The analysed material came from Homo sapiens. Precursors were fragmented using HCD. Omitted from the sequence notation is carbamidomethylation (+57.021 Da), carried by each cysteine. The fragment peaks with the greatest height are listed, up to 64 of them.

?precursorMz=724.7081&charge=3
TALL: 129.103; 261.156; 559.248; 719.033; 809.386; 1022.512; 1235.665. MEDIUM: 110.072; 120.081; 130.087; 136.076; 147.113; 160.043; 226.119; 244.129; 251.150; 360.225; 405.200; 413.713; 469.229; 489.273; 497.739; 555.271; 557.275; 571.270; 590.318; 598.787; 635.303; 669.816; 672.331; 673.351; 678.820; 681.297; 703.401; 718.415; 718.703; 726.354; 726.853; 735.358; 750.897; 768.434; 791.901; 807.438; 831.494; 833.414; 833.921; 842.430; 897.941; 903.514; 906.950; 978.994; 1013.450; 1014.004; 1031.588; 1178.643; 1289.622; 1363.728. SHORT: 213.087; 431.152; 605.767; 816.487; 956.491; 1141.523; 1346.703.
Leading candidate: KSGGGGDIHQGFQSLLTEVNK
P(correct): 99%
Modified residues: none | Elemental formula: C93H150N28O32 | Calculated mass: 2171.0971 Da | Source protein: Serpin B6 (SERPINB6, P35237) | Position in protein: 61-81 | Neutral mass: 2171.102 Da
Peak annotations: 110.072 -> H immonium; 120.081 -> F immonium; 129.103 -> y1-H2O; 130.087 -> y1-NH3; 147.113 -> y1; 244.129 -> y2-NH3; 251.150 -> IH internal; 261.156 -> y2; 360.225 -> y3; 405.200 -> b9^2; 469.229 -> b10^2; 489.273 -> y4; 497.739 -> b11^2; 559.248 -> b7; 571.270 -> b12^2; 590.318 -> y5; 635.303 -> b13^2; 669.816 -> b14-H2O^2; 672.331 -> b8; 678.820 -> b14^2; 703.401 -> y6; 718.703 -> precursor-H2O^3; 719.033 -> precursor-NH3^3; 726.354 -> b15-H2O^2; 726.853 -> b15-NH3^2; 735.358 -> b15^2; 750.897 -> y13^2; 791.901 -> b16^2; 807.438 -> y14^2; 809.386 -> b9; 816.487 -> y7; 833.414 -> b17-H2O^2; 833.921 -> b17-NH3^2; 842.430 -> b17^2; 897.941 -> b18-H2O^2; 903.514 -> y8; 906.950 -> b18^2; 956.491 -> b19^2; 978.994 -> y19^2; 1014.004 -> y20-NH3^2; 1022.512 -> y20^2; 1178.643 -> y10; 1235.665 -> y11; 1346.703 -> y12-NH3; 1363.728 -> y12